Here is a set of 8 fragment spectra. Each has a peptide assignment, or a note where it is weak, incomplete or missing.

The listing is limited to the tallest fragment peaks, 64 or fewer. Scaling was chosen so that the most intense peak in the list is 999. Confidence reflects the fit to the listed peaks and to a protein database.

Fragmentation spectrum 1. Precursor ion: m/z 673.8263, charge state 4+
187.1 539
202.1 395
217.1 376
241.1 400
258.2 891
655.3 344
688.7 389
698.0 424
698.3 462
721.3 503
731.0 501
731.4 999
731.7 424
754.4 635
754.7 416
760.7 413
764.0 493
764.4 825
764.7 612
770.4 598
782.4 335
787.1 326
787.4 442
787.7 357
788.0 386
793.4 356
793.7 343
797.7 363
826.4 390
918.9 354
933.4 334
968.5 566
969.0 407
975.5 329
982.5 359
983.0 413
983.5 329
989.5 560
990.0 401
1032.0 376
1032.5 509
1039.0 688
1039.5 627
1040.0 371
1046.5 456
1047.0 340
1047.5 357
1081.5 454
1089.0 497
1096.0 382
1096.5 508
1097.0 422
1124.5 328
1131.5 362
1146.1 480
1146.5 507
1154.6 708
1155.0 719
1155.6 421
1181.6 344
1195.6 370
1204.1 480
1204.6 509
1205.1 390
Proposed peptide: unassigned

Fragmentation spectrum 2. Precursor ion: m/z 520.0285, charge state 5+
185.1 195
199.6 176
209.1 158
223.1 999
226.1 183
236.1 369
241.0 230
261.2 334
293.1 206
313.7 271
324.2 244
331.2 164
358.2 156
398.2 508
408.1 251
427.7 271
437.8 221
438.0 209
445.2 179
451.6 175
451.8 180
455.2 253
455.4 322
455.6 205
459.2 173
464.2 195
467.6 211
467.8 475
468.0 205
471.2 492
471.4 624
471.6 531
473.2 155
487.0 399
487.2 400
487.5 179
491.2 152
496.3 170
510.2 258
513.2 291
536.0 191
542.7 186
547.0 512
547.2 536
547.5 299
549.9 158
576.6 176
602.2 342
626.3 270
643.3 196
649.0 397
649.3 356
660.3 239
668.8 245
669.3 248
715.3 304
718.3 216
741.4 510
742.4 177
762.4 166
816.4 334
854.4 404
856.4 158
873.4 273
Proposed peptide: unassigned

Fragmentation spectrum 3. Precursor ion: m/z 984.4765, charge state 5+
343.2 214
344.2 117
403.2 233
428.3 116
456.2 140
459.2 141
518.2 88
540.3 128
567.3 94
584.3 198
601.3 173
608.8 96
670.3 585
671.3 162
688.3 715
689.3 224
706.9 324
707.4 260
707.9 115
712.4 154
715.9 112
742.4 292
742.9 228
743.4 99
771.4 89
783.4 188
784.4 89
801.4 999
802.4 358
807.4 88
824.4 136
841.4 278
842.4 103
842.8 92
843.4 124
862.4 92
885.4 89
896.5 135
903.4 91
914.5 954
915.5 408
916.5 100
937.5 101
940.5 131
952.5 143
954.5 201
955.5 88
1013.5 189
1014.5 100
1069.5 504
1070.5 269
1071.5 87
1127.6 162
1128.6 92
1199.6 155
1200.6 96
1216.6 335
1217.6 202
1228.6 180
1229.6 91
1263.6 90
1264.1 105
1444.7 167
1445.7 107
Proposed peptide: no reliable match

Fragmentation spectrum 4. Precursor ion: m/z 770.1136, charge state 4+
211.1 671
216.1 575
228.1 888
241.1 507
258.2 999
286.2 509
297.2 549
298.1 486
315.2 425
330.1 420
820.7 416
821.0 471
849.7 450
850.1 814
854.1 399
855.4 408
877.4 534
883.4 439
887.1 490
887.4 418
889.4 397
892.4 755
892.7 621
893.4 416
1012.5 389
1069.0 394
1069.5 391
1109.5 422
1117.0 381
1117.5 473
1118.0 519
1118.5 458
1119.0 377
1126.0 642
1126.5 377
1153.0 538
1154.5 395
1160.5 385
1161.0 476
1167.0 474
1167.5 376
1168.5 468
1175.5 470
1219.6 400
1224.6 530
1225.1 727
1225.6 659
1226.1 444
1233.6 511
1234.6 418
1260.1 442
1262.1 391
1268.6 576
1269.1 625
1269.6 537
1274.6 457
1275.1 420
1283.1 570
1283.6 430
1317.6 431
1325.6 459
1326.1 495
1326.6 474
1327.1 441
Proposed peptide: unknown

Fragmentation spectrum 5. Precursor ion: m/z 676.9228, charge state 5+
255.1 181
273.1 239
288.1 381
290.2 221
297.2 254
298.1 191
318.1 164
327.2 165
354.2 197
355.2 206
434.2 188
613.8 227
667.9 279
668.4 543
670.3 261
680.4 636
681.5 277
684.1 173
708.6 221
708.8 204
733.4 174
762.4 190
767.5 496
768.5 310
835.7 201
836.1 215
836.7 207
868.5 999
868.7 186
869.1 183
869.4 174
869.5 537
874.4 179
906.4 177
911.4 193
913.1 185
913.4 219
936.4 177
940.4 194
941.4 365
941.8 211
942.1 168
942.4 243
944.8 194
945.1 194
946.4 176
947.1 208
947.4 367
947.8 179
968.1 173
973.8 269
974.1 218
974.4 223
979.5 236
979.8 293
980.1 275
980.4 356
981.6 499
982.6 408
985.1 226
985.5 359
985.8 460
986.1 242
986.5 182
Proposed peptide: unassigned

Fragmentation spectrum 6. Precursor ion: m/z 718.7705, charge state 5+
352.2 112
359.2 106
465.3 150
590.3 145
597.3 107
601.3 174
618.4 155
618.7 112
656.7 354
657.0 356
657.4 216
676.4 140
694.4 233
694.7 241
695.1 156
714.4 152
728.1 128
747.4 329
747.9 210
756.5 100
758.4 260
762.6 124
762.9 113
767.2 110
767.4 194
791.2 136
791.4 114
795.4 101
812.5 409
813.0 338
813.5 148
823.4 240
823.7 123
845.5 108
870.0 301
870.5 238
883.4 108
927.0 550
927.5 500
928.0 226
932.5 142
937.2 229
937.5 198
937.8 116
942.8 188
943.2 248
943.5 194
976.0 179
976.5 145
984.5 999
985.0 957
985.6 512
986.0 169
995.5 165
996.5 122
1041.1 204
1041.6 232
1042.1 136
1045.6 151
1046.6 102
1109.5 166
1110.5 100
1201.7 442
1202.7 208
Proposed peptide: no reliable match

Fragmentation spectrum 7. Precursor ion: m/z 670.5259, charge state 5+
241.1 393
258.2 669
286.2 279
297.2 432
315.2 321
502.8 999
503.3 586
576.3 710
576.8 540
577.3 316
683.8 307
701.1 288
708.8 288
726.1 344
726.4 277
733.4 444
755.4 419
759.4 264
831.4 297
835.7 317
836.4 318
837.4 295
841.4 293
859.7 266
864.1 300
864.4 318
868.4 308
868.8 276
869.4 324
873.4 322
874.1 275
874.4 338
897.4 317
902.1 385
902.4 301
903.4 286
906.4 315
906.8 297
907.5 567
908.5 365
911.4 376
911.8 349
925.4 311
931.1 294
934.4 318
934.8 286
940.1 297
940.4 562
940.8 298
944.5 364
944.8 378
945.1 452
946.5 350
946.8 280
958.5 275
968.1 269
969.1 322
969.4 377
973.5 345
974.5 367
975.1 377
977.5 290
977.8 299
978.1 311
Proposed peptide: no reliable match

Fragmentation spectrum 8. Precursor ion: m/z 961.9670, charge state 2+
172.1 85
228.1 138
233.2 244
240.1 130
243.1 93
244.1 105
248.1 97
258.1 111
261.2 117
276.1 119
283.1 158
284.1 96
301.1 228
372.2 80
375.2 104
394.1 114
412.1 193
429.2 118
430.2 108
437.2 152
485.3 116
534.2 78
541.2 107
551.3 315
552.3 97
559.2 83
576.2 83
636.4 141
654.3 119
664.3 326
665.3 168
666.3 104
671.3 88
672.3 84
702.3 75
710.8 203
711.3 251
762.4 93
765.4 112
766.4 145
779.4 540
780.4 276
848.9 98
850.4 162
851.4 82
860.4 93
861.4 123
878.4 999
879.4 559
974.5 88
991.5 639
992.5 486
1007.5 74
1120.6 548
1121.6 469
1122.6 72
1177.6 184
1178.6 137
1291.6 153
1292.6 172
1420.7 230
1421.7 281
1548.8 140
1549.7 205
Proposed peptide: no peptide assigned

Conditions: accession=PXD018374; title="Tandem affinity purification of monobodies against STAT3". The sample originates from Homo sapiens. Tandem affinity purification of tagged monobodies against STAT3 from two human leukemia cell lines to test target specificity. Each lane of the SDS-PAGE gel was cut into 4 slices, giving 16 samples. The design is an affinity-enrichment experiment using two monobodies in Jurkat and K562 cells. The measurements were made on Q Exactive. Fragments were measured at unit resolution, so match them within 0.5 m/z.